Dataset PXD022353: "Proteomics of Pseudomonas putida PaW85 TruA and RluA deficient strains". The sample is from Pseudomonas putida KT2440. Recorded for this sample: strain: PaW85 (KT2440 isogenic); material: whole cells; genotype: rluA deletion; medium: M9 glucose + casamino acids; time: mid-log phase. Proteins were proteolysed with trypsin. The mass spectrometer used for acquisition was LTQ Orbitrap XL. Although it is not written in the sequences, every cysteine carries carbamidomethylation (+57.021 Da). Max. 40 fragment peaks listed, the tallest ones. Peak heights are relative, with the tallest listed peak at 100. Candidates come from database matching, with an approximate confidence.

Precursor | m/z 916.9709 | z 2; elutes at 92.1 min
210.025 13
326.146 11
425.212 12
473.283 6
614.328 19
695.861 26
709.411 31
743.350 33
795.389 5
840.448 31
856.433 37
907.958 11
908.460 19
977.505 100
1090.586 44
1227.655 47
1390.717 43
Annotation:
- 326.146: b4-18
- 425.212: b5-18
- 473.283: y4
- 614.328: y10^2
- 695.861: y11^2
- 709.411: y6
- 743.350: b7
- 840.448: y7
- 856.433: b8
- 907.958: parent-18^2
- 908.460: parent-17^2
- 977.505: y8
- 1090.586: y9
- 1227.655: y10
- 1390.717: y11
Rank 1: GGQTVYHIHMHVLGQR
ID confidence: 0.90
Mods: none
Calculated mass: 1831.9264 Da
Precursor mass error: +0.5 ppm
Bond coverage: 7 of 15
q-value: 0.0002
Source protein: Aminoacyl-adenylate hydrolase/purine nucleoside phosphoramidase (hinT, Q88QR0)
Position in protein: 90-105
Protein's organism: Pseudomonas putida